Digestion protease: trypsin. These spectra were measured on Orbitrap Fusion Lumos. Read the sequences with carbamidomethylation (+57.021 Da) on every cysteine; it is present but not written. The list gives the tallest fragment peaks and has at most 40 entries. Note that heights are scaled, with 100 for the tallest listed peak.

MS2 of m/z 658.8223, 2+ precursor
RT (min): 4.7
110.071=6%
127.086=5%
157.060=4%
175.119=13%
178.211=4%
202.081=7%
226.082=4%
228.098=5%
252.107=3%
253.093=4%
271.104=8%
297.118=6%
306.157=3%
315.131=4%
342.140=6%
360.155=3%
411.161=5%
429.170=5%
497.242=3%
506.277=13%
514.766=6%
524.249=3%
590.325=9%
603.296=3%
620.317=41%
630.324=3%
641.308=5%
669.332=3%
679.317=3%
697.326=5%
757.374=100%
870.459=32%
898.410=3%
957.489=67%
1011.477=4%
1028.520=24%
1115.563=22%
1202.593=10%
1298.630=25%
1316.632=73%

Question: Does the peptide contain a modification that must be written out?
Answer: No.

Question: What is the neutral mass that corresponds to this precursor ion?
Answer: 1315.630 Da, calculated as (m/z − 1.00728) × 2.

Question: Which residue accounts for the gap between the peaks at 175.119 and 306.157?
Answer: That is a gap of 131.038, so it matches methionine (M) (residue mass 131.040).

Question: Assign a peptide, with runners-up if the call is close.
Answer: GGSSASLHNSLMR - 99%

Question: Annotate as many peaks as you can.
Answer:
175.119  y1
306.157  y2
506.277  y4
620.317  y5
757.374  y6
870.459  y7
957.489  y8
1028.520  y9
514.766  y9 2+
1115.563  y10
1202.593  y11
202.081  b3
360.155  b5
697.326  b8
898.410  b10
1011.477  b11
603.296  y5-NH3
271.104  b4-H2O
342.140  b5-H2O
429.170  b6-H2O
679.317  b8-H2O
497.242  b11-H2O 2+
669.332  a8
1316.632  parent
252.107  internal HN
110.071  imm. H

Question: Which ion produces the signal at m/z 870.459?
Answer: m/z 870.459 represents y7, namely the last 7 residues (LHNSLMR), charge 1+.

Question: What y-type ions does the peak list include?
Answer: y1, y2, y4, y5, y6, y7, y8, y9, y10 and y11.

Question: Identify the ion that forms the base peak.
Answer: That's y6 at m/z 757.374, in other words the last 6 residues (HNSLMR), charge 1+.